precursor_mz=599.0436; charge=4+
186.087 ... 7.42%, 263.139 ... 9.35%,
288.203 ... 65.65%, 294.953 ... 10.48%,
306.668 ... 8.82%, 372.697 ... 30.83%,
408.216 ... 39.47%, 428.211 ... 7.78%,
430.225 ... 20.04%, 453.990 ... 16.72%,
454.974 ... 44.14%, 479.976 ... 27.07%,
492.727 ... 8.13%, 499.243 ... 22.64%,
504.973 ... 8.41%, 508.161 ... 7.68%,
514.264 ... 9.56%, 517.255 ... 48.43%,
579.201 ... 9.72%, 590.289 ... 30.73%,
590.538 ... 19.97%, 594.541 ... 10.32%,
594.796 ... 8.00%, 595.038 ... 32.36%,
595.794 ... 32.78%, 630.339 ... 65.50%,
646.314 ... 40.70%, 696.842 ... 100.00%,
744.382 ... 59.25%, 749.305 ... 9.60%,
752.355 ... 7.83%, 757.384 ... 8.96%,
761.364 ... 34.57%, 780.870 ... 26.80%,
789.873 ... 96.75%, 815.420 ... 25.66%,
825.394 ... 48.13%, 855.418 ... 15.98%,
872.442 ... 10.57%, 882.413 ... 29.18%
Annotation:
| m/z | ion |
|---|---|
| 288.203 | y(2) |
| 514.264 | y(9)++ |
| 595.794 | y(10)++ |
| 646.314 | y(11)++ |
| 696.842 | y(12)++ |
| 761.364 | y(13)++ |
| 789.873 | y(14)++ |
| 825.394 | y(15)++ |
| 882.413 | y(16)++ |
| 430.225 | b(4) |
| 517.255 | b(5) |
| 630.339 | b(6) |
| 744.382 | b(7) |
| 372.697 | b(7)++ |
| 815.420 | b(8) |
| 408.216 | b(8)++ |
| 872.442 | b(9) |
| 752.355 | y(13)-H2O++ |
| 780.870 | y(14)-H2O++ |
| 499.243 | b(5)-H2O |
| 306.668 | b(6)-H2O++ |
| 855.418 | b(9)-NH3 |
| 428.211 | b(9)-NH3++ |
| 594.541 | parent-H2O++++ |
| 186.087 | int(NA) |
| 594.796 | parent-H2O++++ iso1 |
Best candidate: RMAASLNAGETTYSLEHASDLR (confident, 99%)
Taxon: Homo sapiens | Neutral mass: 2392.145 Da | Residues whose order the peaks leave open: R1-A4, S14-D20, L21-R22

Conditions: Material from Homo sapiens was analysed. Precursors were fragmented using HCD.